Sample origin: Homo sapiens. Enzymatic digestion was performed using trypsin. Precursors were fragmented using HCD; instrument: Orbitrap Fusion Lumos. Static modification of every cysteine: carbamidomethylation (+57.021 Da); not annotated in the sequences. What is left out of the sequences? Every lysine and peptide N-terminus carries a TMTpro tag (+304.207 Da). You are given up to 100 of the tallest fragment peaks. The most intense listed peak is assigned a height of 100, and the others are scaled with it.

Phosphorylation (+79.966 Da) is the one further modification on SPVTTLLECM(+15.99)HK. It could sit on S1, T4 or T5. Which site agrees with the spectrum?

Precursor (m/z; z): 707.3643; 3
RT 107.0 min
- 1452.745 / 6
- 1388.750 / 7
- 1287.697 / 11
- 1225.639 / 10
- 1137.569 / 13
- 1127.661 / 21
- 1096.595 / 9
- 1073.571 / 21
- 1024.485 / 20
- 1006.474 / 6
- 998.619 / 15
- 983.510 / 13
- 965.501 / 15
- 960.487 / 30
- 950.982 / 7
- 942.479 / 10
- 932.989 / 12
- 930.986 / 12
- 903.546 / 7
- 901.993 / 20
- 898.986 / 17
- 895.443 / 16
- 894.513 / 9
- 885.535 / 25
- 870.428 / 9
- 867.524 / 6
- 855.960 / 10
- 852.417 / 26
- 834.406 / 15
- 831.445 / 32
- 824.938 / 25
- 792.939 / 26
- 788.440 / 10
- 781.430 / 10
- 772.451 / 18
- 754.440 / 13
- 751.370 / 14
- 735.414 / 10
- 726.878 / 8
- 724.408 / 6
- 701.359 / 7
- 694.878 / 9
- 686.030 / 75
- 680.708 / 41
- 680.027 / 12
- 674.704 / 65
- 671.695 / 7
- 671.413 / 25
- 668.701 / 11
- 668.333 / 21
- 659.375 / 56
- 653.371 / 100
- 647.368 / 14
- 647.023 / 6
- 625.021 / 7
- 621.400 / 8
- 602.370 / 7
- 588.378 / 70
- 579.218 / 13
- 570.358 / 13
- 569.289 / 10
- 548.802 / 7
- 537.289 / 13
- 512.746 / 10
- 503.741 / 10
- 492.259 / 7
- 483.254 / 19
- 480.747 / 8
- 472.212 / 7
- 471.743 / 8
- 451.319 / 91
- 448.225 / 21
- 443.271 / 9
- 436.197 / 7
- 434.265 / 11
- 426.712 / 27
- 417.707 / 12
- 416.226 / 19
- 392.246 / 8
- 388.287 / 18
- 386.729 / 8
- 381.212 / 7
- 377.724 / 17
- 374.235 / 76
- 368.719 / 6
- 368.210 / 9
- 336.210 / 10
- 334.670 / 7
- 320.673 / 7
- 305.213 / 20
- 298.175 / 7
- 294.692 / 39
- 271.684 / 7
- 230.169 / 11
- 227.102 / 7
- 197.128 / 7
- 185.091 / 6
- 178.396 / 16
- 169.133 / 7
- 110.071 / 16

It is S1, and not T4, that fits b3 at 668.333, y9++ at 726.878 and y11++ at 824.938. S1, not T5, is consistent with b3 at 668.333, y9++ at 726.878 and y11++ at 824.938. The modification sits at S1, so the peptide is S(+79.97)PVTTLLECM(+15.99)HK.

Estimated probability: 99%
Assignments: 110.071 (imm H), 169.133 (int(PV-CO)), 197.128 (int(PV)), 294.692 (y2++), 298.175 (int(PVT)), 305.213 (intact tag), 336.210 (y3-CH4SO++), 368.210 (y3++), 416.226 (y4-CH4SO++), 448.225 (y4++), 451.319 (y1), 472.212 (b1), 480.747 (y5-CH4SO++), 503.741 (y5-H2O++), 512.746 (y5++), 537.289 (y6-CH4SO++), 569.289 (y6++), 570.358 (b3-H3PO4), 588.378 (y2), 668.333 (b3), 671.413 (y3-CH4SO), 674.704 (p-H3PO4+++), 686.030 (p-CH4SO+++), 694.878 (y9-CH4SO++), 701.359 (p-H2O+++), 726.878 (y9++), 735.414 (y3), 751.370 (b4-H2O), 772.451 (b5-H3PO4), 792.939 (y11-CH4SO++), 824.938 (y11++), 831.445 (y4-CH4SO), 852.417 (b5-H2O), 870.428 (b5), 885.535 (b6-H3PO4), 895.443 (y4), 960.487 (y5-CH4SO), 965.501 (b6-H2O), 983.510 (b6), 998.619 (b7-H3PO4), 1006.474 (y5-H2O), 1024.485 (y5), 1073.571 (y6-CH4SO), 1096.595 (b7), 1127.661 (b8-H3PO4), 1137.569 (y6), 1225.639 (b8), 1287.697 (b9-H3PO4), 1388.750 (y9-CH4SO), 1452.745 (y9)